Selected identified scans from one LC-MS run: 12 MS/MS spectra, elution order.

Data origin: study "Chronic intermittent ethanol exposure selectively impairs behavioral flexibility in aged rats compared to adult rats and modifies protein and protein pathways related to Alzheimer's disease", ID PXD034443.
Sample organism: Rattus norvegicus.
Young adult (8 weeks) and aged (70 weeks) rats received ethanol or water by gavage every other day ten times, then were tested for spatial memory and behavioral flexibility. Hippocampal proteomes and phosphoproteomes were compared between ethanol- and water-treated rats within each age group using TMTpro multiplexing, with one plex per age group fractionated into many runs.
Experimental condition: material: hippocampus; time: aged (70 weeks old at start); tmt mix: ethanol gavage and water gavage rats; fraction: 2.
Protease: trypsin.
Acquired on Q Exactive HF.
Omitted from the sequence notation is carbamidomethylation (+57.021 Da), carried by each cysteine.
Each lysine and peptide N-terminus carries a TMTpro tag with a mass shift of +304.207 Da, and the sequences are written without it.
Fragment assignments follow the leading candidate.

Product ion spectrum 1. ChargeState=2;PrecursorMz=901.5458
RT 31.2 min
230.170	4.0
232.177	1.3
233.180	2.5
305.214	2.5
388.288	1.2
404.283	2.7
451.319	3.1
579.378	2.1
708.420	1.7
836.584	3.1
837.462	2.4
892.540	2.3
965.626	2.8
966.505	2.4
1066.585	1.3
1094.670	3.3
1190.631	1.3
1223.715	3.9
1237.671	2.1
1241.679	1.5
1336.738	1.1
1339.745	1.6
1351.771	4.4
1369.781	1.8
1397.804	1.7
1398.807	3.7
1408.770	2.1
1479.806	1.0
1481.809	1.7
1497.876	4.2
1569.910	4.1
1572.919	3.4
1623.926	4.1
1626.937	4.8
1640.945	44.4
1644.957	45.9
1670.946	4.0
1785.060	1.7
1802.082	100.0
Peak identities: 451.319 [y1] | 579.378 [y2] | 708.420 [y3] | 837.462 [y4] | 966.505 [y5] | 1398.807 [y6] | 404.283 [b1] | 836.584 [b2] | 965.626 [b3] | 1094.670 [b4] | 1223.715 [b5] | 1351.771 [b6] | 892.540 [precursor-H2O^2] | 1802.082 [precursor] | 305.214 [intact tag]
Peptide: VKEEEQK (confidence 0.90)
Calculated monoisotopic mass: 1801.0767 Da | Neutral mass: 1801.077 Da

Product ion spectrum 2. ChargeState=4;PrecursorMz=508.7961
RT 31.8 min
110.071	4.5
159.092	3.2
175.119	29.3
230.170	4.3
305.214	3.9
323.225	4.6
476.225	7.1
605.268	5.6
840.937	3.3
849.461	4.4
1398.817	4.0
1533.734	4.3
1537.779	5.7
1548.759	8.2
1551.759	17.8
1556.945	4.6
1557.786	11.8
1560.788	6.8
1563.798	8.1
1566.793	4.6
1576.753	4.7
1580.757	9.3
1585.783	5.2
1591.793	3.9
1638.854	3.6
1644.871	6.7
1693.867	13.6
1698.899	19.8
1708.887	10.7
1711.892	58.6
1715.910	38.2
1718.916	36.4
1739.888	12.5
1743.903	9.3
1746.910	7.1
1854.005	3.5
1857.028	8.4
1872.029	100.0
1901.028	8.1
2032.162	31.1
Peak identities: 175.119 [y1] | 476.225 [y3] | 605.268 [y4] | 1556.945 [b5] | 2032.162 [precursor] | 159.092 [imm. W] | 305.214 [intact tag]
Peptide: EKKEEWDR (confidence 0.90)
Calculated monoisotopic mass: 2031.1571 Da | Neutral mass: 2031.155 Da

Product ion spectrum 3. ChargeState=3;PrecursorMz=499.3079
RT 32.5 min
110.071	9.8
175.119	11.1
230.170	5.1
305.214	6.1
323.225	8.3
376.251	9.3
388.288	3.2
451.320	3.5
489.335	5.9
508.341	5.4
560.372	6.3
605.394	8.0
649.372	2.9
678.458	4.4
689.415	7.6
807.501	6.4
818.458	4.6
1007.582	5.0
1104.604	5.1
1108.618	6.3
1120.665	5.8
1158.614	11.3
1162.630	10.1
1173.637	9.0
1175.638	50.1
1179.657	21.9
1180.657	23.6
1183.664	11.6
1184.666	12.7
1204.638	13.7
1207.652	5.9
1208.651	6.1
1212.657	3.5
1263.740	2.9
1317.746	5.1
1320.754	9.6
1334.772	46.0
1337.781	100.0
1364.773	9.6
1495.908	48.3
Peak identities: 175.119 [y1] | 678.458 [y3] | 807.501 [y4] | 1007.582 [y6] | 1120.665 [y7] | 376.251 [b1] | 489.335 [b2] | 560.372 [b3] | 689.415 [b4] | 818.458 [b5] | 1495.908 [precursor] | 305.214 [intact tag]
Peptide: ALAEEAKR (confidence 0.90)
Calculated monoisotopic mass: 1494.9015 Da | Neutral mass: 1494.902 Da

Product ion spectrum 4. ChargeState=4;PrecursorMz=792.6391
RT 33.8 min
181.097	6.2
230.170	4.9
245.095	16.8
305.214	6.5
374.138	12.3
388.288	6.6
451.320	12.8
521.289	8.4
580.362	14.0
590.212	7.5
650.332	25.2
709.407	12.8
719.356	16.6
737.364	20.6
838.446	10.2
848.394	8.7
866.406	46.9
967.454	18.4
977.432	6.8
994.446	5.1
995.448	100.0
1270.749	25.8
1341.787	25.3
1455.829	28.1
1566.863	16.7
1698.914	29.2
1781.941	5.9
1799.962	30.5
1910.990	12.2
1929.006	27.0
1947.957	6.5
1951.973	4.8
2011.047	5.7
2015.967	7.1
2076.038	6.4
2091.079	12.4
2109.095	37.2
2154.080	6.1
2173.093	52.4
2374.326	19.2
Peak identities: 451.320 [y1] | 580.362 [y2] | 709.407 [y3] | 838.446 [y4] | 1270.749 [y5] | 1341.787 [y6] | 1455.829 [y7] | 1698.914 [y9] | 1799.962 [y10] | 1929.006 [y11] | 2076.038 [y12] | 2173.093 [y13] | 521.289 [b2] | 650.332 [b3] | 737.364 [b4] | 866.406 [b5] | 995.448 [b6] | 1566.863 [y8-NH3] | 1781.941 [y10-H2O] | 1910.990 [y11-H2O] | 2109.095 [y13-CH4SO] | 719.356 [b4-H2O] | 848.394 [b5-H2O] | 977.432 [b6-H2O] | 967.454 [a6] | 245.095 [PM[+15.9949] internal] | 374.138 [EPM[+15.9949] internal] | 590.212 [PM[+15.9949]ETD internal] | 305.214 [intact tag]
Peptide: SEESEEPM[+15.9949]ETDQNAKEEEK (confidence 0.99)
Calculated monoisotopic mass: 3166.5281 Da | Neutral mass: 3166.527 Da

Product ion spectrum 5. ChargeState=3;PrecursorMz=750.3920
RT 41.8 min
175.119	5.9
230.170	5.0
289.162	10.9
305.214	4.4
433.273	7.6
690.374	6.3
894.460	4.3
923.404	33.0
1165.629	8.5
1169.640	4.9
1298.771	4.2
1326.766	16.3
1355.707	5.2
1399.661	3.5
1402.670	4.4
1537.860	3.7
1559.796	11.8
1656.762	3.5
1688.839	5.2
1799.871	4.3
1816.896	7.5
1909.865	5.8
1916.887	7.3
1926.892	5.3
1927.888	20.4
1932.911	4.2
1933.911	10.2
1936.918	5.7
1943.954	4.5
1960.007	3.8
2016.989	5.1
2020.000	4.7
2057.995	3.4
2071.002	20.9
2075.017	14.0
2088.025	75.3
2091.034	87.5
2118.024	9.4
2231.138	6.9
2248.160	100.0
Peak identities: 175.119 [y1] | 289.162 [y2] | 923.404 [y7] | 1355.707 [y8] | 1559.796 [y10] | 1688.839 [y11] | 1816.896 [y12] | 433.273 [b1] | 690.374 [b3] | 894.460 [b5] | 1326.766 [b6] | 1537.860 [b8] | 1799.871 [y12-NH3] | 1298.771 [a6] | 305.214 [intact tag]
Peptide: QQEGFKPNYMENR (confidence 0.99)
Calculated monoisotopic mass: 2248.1556 Da | Neutral mass: 2248.154 Da

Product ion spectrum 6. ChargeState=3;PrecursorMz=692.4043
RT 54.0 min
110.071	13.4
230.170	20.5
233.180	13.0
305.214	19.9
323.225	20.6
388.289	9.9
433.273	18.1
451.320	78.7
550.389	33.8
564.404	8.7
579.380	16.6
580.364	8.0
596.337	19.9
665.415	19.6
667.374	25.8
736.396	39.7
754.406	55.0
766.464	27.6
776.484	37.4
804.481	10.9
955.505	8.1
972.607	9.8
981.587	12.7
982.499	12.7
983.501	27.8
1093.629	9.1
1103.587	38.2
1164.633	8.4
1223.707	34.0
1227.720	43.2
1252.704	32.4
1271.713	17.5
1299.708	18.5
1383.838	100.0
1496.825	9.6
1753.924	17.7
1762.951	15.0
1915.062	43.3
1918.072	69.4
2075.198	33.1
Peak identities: 451.320 [y1] | 579.380 [y3] | 981.587 [b3] | 1252.704 [b6] | 1496.825 [b8] | 2075.198 [precursor] | 305.214 [intact tag]
Peptide: EKDAAEMLGAK (confidence 0.90)
Calculated monoisotopic mass: 2074.1914 Da | Neutral mass: 2074.191 Da
Apparently also in the isolation window: QYASPMPTQTDVK, 3+, precursor 692.04. Ions: 550.389 [y2] | 596.337 [b2] | 665.415 [y3] | 667.374 [b3] | 754.406 [b4] | 766.464 [y4] | 982.499 [b6]

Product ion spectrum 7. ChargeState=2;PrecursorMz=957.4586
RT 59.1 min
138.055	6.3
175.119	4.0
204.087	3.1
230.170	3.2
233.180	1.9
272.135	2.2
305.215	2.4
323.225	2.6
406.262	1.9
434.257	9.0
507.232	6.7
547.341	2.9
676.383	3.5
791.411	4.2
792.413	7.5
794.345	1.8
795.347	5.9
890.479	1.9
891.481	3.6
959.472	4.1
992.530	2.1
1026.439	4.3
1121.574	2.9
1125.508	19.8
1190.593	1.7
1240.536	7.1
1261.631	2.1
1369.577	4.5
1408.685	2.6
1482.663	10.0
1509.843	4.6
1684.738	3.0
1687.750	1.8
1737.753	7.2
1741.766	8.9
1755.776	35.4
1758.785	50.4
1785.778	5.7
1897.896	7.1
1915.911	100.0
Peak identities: 175.119 [y1] | 507.232 [y4] | 794.345 [y7] | 434.257 [b1] | 547.341 [b2] | 676.383 [b3] | 791.411 [b4] | 890.479 [b5] | 272.135 [y2-NH3] | 406.262 [a1] | 305.215 [intact tag]
Peptide: ELEDVTESAESMNR (confidence 0.90)
Calculated monoisotopic mass: 1912.9009 Da | Neutral mass: 1912.903 Da

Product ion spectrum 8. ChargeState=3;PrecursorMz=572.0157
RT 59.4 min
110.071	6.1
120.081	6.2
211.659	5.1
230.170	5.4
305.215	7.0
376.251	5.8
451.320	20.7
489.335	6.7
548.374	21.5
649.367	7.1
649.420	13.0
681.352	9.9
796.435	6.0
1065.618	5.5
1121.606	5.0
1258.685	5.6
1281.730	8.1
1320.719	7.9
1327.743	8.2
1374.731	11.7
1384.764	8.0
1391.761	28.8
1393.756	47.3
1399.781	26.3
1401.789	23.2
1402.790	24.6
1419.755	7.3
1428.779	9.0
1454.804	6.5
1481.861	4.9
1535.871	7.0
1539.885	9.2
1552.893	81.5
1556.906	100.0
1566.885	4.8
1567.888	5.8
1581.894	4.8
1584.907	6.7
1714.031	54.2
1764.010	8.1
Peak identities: 451.320 [y1] | 649.420 [y3] | 376.251 [b1] | 489.335 [b2] | 649.367 [b3] | 796.435 [b4] | 1065.618 [b6] | 1714.031 [precursor] | 120.081 [imm. F] | 305.215 [intact tag]
Peptide: AICFLRPTK (confidence 0.90)
Calculated monoisotopic mass: 1713.0257 Da | Neutral mass: 1713.025 Da

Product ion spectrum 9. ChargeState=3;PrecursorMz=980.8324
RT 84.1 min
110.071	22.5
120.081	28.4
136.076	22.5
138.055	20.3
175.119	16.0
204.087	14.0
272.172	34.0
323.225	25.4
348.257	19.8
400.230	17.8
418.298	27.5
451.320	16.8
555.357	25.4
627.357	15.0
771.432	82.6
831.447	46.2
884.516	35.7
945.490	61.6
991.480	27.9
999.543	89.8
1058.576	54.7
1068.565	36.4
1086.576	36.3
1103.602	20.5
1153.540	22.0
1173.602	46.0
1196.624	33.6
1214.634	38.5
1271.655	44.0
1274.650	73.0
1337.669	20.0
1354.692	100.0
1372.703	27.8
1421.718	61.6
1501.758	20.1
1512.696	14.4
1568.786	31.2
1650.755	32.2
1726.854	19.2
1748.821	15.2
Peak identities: 175.119 [y1] | 272.172 [y2] | 400.230 [y3] | 627.357 [y5] | 831.447 [y7] | 945.490 [y8] | 1058.576 [y9] | 1173.602 [y10] | 1274.650 [y11] | 1421.718 [y12] | 1568.786 [y13] | 1726.854 [y15] | 418.298 [b1] | 555.357 [b2] | 771.432 [b4] | 884.516 [b5] | 999.543 [b6] | 1086.576 [b7] | 1214.634 [b8] | 1271.655 [b9] | 1372.703 [b10] | 1068.565 [b7-H2O] | 1196.624 [b8-H2O] | 1354.692 [b10-H2O] | 1501.758 [b11-H2O] | 110.071 [imm. H] | 120.081 [imm. F]
Peptide: IHTDIDSQGTFFTDLNGFQVQPR (confidence 0.99)
Calculated monoisotopic mass: 2939.4738 Da | Neutral mass: 2939.475 Da

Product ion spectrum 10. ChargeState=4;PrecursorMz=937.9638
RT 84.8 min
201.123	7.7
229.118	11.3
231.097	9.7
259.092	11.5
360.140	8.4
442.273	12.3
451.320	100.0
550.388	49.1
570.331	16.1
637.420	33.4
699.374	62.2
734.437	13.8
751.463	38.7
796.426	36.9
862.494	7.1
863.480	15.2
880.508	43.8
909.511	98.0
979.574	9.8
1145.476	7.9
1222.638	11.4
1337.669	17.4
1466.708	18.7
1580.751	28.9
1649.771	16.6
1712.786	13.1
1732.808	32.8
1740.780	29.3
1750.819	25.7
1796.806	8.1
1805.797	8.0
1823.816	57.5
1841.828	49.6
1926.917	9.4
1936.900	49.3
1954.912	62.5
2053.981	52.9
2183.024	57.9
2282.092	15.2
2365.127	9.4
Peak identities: 451.320 [y1] | 550.388 [y2] | 637.420 [y3] | 751.463 [y4] | 880.508 [y5] | 979.574 [y6] | 442.273 [b1] | 570.331 [b3] | 699.374 [b4] | 796.426 [b5] | 909.511 [b6] | 1222.638 [b9] | 1337.669 [b10] | 1466.708 [b11] | 1580.751 [b12] | 1740.780 [b13] | 1841.828 [b14] | 1954.912 [b15] | 2053.981 [b16] | 2183.024 [b17] | 2282.092 [b18] | 1649.771 [b27^2] | 734.437 [y4-NH3] | 862.494 [y5-H2O] | 863.480 [y5-NH3] | 1823.816 [b14-H2O] | 1936.900 [b15-H2O] | 2365.127 [b19-H2O] | 1712.786 [a13] | 1926.917 [a15] | 201.123 [VT internal] | 229.118 [VE internal] | 231.097 [TE internal] | 259.092 [EE internal] | 360.140 [TEE internal]
Peptide: HGAEPLPSEDENCTLVEVTEEEVENSVK (confidence 0.99)
Calculated monoisotopic mass: 3747.8282 Da | Neutral mass: 3747.826 Da

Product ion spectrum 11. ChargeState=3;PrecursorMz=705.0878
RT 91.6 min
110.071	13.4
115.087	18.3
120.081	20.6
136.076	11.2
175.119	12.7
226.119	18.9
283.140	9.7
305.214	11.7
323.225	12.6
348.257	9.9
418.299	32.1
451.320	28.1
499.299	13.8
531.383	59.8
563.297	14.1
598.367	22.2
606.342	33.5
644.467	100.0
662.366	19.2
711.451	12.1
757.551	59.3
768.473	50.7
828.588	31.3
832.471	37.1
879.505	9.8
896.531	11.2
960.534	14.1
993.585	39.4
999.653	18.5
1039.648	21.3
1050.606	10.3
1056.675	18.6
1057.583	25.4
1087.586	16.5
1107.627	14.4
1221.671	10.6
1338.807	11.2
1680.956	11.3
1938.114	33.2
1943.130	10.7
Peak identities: 175.119 [y1] | 563.297 [y4] | 662.366 [y5] | 832.471 [y7] | 960.534 [y8] | 1057.583 [y9] | 418.299 [b1] | 531.383 [b2] | 644.467 [b3] | 757.551 [b4] | 828.588 [b5] | 999.653 [b7] | 1056.675 [b8] | 1338.807 [b11] | 499.299 [y4-CH4SO] | 598.367 [y5-CH4SO] | 711.451 [y6-CH4SO] | 768.473 [y7-CH4SO] | 896.531 [y8-CH4SO] | 993.585 [y9-CH4SO] | 1050.606 [y10-CH4SO] | 1107.627 [y11-CH4SO] | 1221.671 [y12-CH4SO] | 1039.648 [b8-NH3] | 226.119 [PQ internal] | 283.140 [GPQ internal] | 305.214 [intact tag]
Peptide: LIILANGGPQGLVQIM[+15.9949]R (confidence 0.99)
Calculated monoisotopic mass: 2112.2414 Da | Neutral mass: 2112.242 Da

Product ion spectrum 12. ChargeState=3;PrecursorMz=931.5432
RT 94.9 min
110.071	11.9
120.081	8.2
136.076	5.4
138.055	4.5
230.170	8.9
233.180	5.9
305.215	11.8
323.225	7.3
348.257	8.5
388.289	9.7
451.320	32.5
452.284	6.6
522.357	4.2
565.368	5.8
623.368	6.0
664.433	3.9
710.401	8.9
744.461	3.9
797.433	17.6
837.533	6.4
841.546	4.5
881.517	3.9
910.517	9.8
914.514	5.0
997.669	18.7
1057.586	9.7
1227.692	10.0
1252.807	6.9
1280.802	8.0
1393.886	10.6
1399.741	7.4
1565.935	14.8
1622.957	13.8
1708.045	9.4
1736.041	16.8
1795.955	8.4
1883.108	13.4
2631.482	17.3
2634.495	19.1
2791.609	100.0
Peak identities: 451.320 [y1] | 623.368 [y3] | 710.401 [y4] | 797.433 [y5] | 910.517 [y6] | 1057.586 [y7] | 1227.692 [y9] | 1399.741 [y11] | 1795.955 [y14] | 452.284 [b1] | 565.368 [b2] | 997.669 [b3] | 1280.802 [b5] | 1393.886 [b6] | 1565.935 [b8] | 1622.957 [b9] | 1736.041 [b10] | 1883.108 [b11] | 1252.807 [a5] | 1708.045 [a10] | 120.081 [imm. F] | 305.215 [intact tag]
Peptide: FLKPWLGDGLFLSSGDK (confidence 0.99)
Calculated monoisotopic mass: 2791.6094 Da | Neutral mass: 2791.608 Da